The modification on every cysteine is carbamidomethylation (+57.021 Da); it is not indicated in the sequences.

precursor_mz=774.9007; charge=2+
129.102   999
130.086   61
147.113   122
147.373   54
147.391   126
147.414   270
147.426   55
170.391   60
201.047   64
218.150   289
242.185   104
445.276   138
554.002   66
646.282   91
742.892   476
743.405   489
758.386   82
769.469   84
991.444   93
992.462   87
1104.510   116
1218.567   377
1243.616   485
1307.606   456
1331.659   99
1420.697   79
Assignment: KLSEEEM(+15.99)QLNIAK, secure, 99%
Elemental formula: C65H113N17O24S; Monoisotopic mass: 1547.7865 Da; Organism: Trichoplusia ni; Precursor neutral mass: 1547.787 Da; Order taken from the database: S3-Q8
Marked peaks: {"147.113": "y1", "218.150": "y2", "445.276": "y4", "1307.606": "y11", "1420.697": "y12", "242.185": "b2", "991.444": "b8", "1104.510": "b9", "1218.567": "b10", "1331.659": "b11", "129.102": "y1-H2O", "130.086": "y1-NH3", "1243.616": "y11-CH4SO"}

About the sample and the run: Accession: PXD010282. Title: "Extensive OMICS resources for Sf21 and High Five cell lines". The study covers Spodoptera frugiperda and Trichoplusia ni. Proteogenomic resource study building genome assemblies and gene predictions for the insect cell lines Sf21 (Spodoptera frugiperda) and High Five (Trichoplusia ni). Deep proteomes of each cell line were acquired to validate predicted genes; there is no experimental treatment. Sample conditions: strain: High Five; material: cells; extract: tryptic peptides, high pH reversed-phase prefractionated; method: MaxQuant Andromeda peak list, HCD FTMS. Digestion of the proteins employed trypsin. The software merged each recognised isotope cluster into one peak at charge 1.